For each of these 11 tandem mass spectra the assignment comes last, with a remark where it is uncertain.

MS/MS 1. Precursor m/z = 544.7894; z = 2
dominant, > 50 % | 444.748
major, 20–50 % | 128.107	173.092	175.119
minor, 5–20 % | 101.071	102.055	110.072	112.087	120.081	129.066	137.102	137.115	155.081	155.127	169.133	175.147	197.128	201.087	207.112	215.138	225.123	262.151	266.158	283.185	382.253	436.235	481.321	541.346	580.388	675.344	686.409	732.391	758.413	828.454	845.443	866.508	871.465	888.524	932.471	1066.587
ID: AEPVEVVAPR + a sodium ion in place of a proton (+21.982 Da) (site open) (confidence 0.35); or another sequence or form (confidence 0.65)
Peak identities: y_1 at 175.119; y_5 at 541.346; y_8 2+ at 444.748; b_2 at 201.087; y_6-NH3 at 675.344; y_8-NH3 at 871.465; y_8-NH3 2+ at 436.235; a_2 at 173.092; imm. E at 102.055; imm. R-NH3 at 112.087

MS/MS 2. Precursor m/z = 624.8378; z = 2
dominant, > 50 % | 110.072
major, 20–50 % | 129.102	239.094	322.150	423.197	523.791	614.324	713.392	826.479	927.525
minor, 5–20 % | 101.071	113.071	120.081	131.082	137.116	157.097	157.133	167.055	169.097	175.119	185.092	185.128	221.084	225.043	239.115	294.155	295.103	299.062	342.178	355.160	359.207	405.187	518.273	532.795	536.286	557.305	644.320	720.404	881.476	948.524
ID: (+26.02)-SAHTLVGPTPSR (confidence 0.90)
Peak identities: y_1 at 175.119; y_3 at 359.207; y_5 at 557.305; y_6 at 614.324; y_7 at 713.392; y_8 at 826.479; y_9 at 927.525; y_10 2+ at 532.795; b_2 at 185.092; b_3 at 322.150; b_4 at 423.197; b_5 at 536.286; y_3-NH3 at 342.178; y_10-H2O 2+ at 523.791; b_4-H2O at 405.187; b_5-H2O at 518.273; a_2 at 157.097; a_3 at 294.155; internal HT at 239.115; imm. H at 110.072

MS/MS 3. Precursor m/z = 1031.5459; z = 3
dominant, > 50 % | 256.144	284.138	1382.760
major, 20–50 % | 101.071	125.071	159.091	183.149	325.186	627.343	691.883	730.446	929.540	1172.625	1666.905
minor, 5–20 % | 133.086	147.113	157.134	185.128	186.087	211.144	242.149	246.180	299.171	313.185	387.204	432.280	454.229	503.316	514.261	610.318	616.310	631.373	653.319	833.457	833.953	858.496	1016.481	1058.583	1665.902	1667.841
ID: ALQSNITQC(+57.02)LLGQPWPLNEAQVQASVVK (confidence 0.99)
Peak identities: y_1 at 147.113; y_2 at 246.180; y_4 at 432.280; y_5 at 503.316; y_6 at 631.373; y_7 at 730.446; y_8 at 858.496; y_9 at 929.540; y_10 at 1058.583; y_11 at 1172.625; y_13 at 1382.760; y_13 2+ at 691.883; y_15 at 1665.902; y_15 2+ at 833.457; b_2 at 185.128; b_3 at 313.185; b_5 at 514.261; b_6 at 627.343; b_9 at 1016.481; b_6-NH3 at 610.318; a_2 at 157.134; internal PL-CO at 183.149; internal GQ at 186.087; internal PL at 211.144; internal LQ at 242.149; internal PW-CO at 256.144; internal PW at 284.138; internal LGQ at 299.171; internal PLN at 325.186; internal C(+57.02)LL at 387.204; internal PLNE at 454.229; internal PLNEAQ at 653.319; imm. Q at 101.071; imm. W at 159.091; y_15 2+ M+1 at 833.953; y_15 M+1 at 1666.905

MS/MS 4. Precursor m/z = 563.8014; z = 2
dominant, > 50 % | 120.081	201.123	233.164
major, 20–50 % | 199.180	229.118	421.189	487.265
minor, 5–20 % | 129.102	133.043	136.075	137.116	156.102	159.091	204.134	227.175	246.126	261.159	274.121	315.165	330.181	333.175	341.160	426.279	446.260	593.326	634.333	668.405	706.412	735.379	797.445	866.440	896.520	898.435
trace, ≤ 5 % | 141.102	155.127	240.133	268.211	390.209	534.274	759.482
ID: FLC(+57.02)IFLE(+57.02)K (confidence 0.50); or FLC(+57.02)IFLEK(+57.02) (confidence 0.20); or another sequence or form (confidence 0.30)
The fragments leave the site open.
Peak identities for the first candidate: y_2 at 333.175; y_3 at 446.260; y_4 at 593.326; y_5 at 706.412; y_6 at 866.440; b_2 at 261.159; b_3 at 421.189; b_4 at 534.274; y_1-H2O at 129.102; y_2-H2O at 315.165; a_2 at 233.164; internal LC(+57.02)-CO at 246.126; internal LC(+57.02) at 274.121; imm. F at 120.081; imm. C(cam) at 133.043

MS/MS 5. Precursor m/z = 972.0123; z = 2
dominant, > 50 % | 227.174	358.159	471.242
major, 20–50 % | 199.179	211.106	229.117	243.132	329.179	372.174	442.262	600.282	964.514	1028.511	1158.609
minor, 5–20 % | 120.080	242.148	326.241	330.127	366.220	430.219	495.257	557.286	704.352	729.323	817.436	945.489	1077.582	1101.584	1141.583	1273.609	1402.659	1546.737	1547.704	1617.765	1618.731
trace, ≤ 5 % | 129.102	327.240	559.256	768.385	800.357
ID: LLVAGSEDGGVQLFDISGR(+10.01) (confidence 0.99)
Peak identities: y_2 at 242.148; y_3 at 329.179; y_4 at 442.262; y_5 at 557.286; y_6 at 704.352; y_7 at 817.436; y_8 at 945.489; y_10 at 1101.584; y_11 at 1158.609; y_13 at 1402.659; y_15 at 1546.737; y_16 at 1617.765; b_2 at 227.174; b_3 at 326.241; y_11-NH3 at 1141.583; a_2 at 199.179; imm. F at 120.080

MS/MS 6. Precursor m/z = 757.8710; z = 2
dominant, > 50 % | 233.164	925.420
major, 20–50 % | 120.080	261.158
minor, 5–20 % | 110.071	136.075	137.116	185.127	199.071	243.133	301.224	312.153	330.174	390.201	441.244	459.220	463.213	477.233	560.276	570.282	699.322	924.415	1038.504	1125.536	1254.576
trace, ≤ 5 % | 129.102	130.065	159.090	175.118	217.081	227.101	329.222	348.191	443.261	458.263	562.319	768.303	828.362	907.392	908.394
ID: FLESLPEEEQQR(+10.01) (confidence 0.99)
Peak identities: y_1 at 185.127; y_3 at 441.244; y_4 at 570.282; y_5 at 699.322; y_6 at 828.362; y_7 at 925.420; y_7 2+ at 463.213; y_8 at 1038.504; y_9 at 1125.536; y_10 at 1254.576; b_2 at 261.158; b_3 at 390.201; b_4 at 477.233; y_7-NH3 at 908.394; b_4-H2O at 459.220; a_2 at 233.164; internal ES-H2O at 199.071; internal ES at 217.081; internal PE at 227.101; internal LE at 243.133; imm. F at 120.080

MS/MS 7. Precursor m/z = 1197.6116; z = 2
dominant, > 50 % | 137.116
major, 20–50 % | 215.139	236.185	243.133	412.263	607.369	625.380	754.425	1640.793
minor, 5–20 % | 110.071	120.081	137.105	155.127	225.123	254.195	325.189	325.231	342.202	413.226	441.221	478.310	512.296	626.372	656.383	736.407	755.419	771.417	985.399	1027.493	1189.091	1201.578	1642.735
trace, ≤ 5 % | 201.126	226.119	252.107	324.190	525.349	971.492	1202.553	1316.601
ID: EIVK(+8.01)FEPQVDTEAEDMISAVK(+8.01) (confidence 0.99)
Peak identities: y_1 at 155.127; y_2 at 254.195; y_3 at 325.231; y_4 at 412.263; y_5 at 525.349; y_6 at 656.383; y_7 at 771.417; y_9 at 971.492; y_11 at 1201.578; y_12 at 1316.601; y_15 at 1640.793; b_2 at 243.133; b_3 at 342.202; b_4 at 478.310; b_5 at 625.380; b_6 at 754.425; y_1-H2O at 137.116; y_2-H2O at 236.185; b_2-H2O at 225.123; b_3-H2O at 324.190; b_5-H2O at 607.369; b_6-H2O at 736.407; a_2 at 215.139; parent-NH3 2+ at 1189.091; internal PQ at 226.119; internal PQV at 325.189; internal K(+8.01)FE at 413.226; internal VK(+8.01)FE at 512.296; imm. F at 120.081

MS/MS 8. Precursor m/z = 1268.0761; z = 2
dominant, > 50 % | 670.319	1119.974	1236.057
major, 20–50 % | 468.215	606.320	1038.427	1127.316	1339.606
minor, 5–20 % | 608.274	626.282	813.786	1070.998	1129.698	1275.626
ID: K(+8.01)SEDGTPAEDGTPAATGGSQPPSM(+15.99)GR(+10.01) (confidence 0.55); or another sequence or form (confidence 0.45)
Peak identities: y_6 at 670.319; y_14 at 1339.606; b_4 at 468.215; b_6 at 626.282; b_10 at 1038.427; y_6-CH4SO at 606.320; y_14-CH4SO at 1275.626; b_6-H2O at 608.274; parent-CH4SO 2+ at 1236.057

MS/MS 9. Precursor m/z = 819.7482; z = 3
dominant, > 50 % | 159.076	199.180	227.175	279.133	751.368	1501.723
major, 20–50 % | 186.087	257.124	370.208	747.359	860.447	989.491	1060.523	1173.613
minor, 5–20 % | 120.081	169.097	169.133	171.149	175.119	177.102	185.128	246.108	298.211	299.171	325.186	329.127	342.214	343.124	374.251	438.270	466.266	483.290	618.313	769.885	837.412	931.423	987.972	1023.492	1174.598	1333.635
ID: IIANALSSE(+57.02)PAC(+57.02)LAEIEEDKAR (confidence 0.70); or another sequence or form (confidence 0.30)
Peak identities: y_1 at 175.119; y_3 at 374.251; y_5 at 618.313; y_6 at 747.359; y_7 at 860.447; y_8 at 989.491; y_9 at 1060.523; y_10 at 1173.613; y_11 at 1333.635; y_13 at 1501.723; y_13 2+ at 751.368; y_16 2+ at 931.423; y_17 2+ at 987.972; y_18 2+ at 1023.492; b_2 at 227.175; b_3 at 298.211; b_5 at 483.290; b_5-NH3 at 466.266; a_2 at 199.180; internal PA at 169.097; internal IA at 185.128; internal AN at 186.087; internal ANA at 257.124; internal IAN at 299.171; internal PAC(+57.02) at 329.127; internal IANA at 370.208

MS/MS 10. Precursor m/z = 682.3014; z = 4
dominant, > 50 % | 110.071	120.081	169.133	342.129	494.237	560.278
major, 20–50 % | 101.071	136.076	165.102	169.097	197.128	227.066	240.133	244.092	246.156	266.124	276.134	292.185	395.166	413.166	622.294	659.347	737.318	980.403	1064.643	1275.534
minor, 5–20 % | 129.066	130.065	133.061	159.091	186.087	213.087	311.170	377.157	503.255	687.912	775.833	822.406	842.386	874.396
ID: HQEVQDQDPVFQGSDSSGYQSDHK(+8.01) (confidence 0.90)
Peak identities: y_2 at 292.185; y_7 at 842.386; y_12 at 1275.534; y_14 2+ at 775.833; b_2 at 266.124; b_3 at 395.166; b_4 at 494.237; b_5 at 622.294; b_6 at 737.318; b_8 at 980.403; b_3-H2O at 377.157; internal PV-CO at 169.133; internal QG at 186.087; internal PV at 197.128; internal DP at 213.087; internal QD at 244.092; internal FQ at 276.134; imm. Q at 101.071; imm. H at 110.071; imm. F at 120.081; imm. Y at 136.076

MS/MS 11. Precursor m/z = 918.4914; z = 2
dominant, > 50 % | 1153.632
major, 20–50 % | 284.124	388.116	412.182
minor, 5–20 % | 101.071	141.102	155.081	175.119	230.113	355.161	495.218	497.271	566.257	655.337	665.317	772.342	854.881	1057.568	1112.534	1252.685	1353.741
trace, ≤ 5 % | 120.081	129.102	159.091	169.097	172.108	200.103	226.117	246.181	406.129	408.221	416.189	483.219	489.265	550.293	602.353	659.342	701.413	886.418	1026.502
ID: APGEQTVPALNLQNAFR(+10.01) (confidence 0.70); or another sequence or form (confidence 0.30)
Peak identities: y_10 at 1153.632; y_11 at 1252.685; y_12 at 1353.741; b_2 at 169.097; b_3 at 226.117; b_4 at 355.161; b_5 at 483.219; b_6-H2O at 566.257; b_7-H2O at 665.317; a_2 at 141.102; internal PG at 155.081; internal QT at 230.113; internal PGE at 284.124; internal PGEQ at 412.182; imm. Q at 101.071; imm. F at 120.081

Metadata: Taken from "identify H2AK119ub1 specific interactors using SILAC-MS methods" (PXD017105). Source species: Homo sapiens. Recorded for this sample: strain: HEK293T; material: nuclear extract pull-down; extract: mononucleosome pull-down, in-gel digest; bait: H2AK119ub1 mononucleosome and unmodified H2A mononucleosome mixed. The sample was digested using trypsin. Run on Q Exactive, fragmented with HCD.